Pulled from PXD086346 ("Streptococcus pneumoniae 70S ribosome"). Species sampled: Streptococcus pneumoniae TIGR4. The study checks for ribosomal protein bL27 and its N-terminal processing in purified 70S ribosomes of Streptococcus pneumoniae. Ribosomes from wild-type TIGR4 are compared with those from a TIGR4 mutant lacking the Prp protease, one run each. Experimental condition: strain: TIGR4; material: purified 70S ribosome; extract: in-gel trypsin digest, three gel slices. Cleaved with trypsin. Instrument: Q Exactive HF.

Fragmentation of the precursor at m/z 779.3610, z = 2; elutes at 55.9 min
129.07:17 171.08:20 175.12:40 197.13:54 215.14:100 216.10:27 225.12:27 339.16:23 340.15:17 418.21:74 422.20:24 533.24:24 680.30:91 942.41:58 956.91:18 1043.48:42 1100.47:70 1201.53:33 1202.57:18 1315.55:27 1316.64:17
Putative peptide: EINTGTYVFDNER
Confidence: firm, 99%
Modifications: none; Molecular formula: C67H100N18O25; Monoisotopic mass: 1556.7107 Da; Error: -2.1 ppm; Bonds covered: 7 of 12; Taxon: Streptococcus pneumoniae
Fragment matches: 215.14 (a2); 680.30 (y5); 418.21 (y3); 942.41 (y7); 1043.48 (y8); 175.12 (y1); 1201.53 (y10); 216.10 (int(NT)); 225.12 (b2-H2O); 533.24 (y4); 339.16 (b3-H2O); 340.15 (b3-NH3)